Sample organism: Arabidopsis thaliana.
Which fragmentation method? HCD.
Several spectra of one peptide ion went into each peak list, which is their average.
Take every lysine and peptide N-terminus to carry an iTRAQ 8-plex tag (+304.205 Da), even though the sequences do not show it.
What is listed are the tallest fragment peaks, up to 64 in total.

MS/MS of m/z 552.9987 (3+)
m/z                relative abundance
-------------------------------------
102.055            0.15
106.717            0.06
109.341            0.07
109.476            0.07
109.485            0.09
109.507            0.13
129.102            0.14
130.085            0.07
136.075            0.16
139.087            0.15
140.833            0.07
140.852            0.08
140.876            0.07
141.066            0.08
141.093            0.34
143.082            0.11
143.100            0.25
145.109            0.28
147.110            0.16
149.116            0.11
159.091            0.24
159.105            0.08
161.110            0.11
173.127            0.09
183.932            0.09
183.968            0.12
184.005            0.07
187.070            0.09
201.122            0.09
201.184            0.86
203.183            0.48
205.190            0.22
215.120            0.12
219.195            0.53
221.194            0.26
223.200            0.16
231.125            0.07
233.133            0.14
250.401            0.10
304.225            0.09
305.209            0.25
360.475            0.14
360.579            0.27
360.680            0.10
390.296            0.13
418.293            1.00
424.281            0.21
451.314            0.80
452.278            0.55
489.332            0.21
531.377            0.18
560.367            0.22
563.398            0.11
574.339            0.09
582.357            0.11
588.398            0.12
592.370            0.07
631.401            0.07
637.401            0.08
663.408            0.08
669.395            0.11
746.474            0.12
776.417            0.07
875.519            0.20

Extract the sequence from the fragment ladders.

Taking the precursor at m/z 552.9987 with its charge of 3+, we get a neutral mass of 1655.974 Da.

y ladder as read from the C-terminus, with water plus a proton (19.018) as the base:
y1 451.314: +432.296 = K(+304.21)
y2 582.357: +131.043 = M
y3 669.395: +87.038 = S
From the end of the y ladder to the whole peptide (MH+): 987.59 = a gap that this step does not resolve

b series | from N-terminus | start H+ (1.007):
b1 418.293: +417.286 = L/I with the terminal +304.21
b2 531.377: +113.084 = L/I
b3 588.398: +57.021 = G
b5 746.474: +158.076 = a gap consistent with A + S, or G + T
b6 875.519: +129.045 = E

Joining the ladders at b 875.519 and y 669.395: 113.07 = L/I

Reading, N- to C-terminus: LLG(158.076 Da)ELSMK (unresolved stretches are given as masses). Any L could be I.

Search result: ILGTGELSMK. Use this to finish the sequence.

158.076 Da is TG, whose residues add up to 158.069.
Its calculated mass is 1655.974 Da, and the precursor gives 1655.974.

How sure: almost certain, 99%
Explained peaks: 451.314: y1, 582.357: y2, 669.395: y3, 418.293: b1, 531.377: b2, 588.398: b3, 746.474: b5, 875.519: b6, 390.296: a1, 102.055: immonium E, 305.209: intact tag